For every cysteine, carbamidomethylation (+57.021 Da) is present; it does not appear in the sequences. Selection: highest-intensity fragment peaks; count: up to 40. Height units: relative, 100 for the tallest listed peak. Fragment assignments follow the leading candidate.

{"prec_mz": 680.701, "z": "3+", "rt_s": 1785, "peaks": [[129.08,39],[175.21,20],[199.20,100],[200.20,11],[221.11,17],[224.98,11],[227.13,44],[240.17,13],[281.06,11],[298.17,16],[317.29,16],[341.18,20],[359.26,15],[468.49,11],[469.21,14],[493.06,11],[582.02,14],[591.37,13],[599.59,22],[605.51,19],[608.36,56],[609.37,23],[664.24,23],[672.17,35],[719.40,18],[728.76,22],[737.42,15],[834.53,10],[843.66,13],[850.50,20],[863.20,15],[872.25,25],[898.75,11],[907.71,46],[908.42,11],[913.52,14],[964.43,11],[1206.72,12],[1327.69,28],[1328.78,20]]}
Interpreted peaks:
mz,ion
317.29,y3+ +GLK
608.36,y6+ +PGH
737.42,y7+ +E
850.50,y8+ +L
1327.69,y13+
664.24,y13++
728.76,y14++ +K
843.66,y16++ +TE
872.25,y17++ +G
582.02,y17+++
907.71,y18++ +A
605.51,y18+++
964.43,y19++ +I
227.13,b2+ +LI
298.17,b3+ +A
129.08,y1-H2O+
591.37,y6-NH3+
834.53,y16-H2O++
908.42,b9-NH3+
199.20,a2+
719.40,y7-H2O+ or y14-H2O++
609.37,y6+ iso1
1328.78,y13+ iso1
First choice: LIAGTEKPDAGHLEPGHGLK (near certain, 99%)
Matched intensity: 70%; Bonds covered: 10 of 19; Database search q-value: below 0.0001; Protein match: ABC transporter related protein (MSMEI_3059, I7FLC5); Protein positions: 380-399; Stretches of unproven order: T5-E6, P8-H12, P15-H17, G18-K20

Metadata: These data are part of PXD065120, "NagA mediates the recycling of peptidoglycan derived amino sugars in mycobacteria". The biological source of the sample is Mycolicibacterium smegmatis. Sample conditions: material: whole cells; medium: Middlebrook 7H9; time: mid-exponential phase (OD600 0.8); genotype: wild type. enzyme=trypsin. Measurements were performed with Orbitrap Fusion as the instrument. Fragment masses are of low resolution, good to about 0.5 m/z.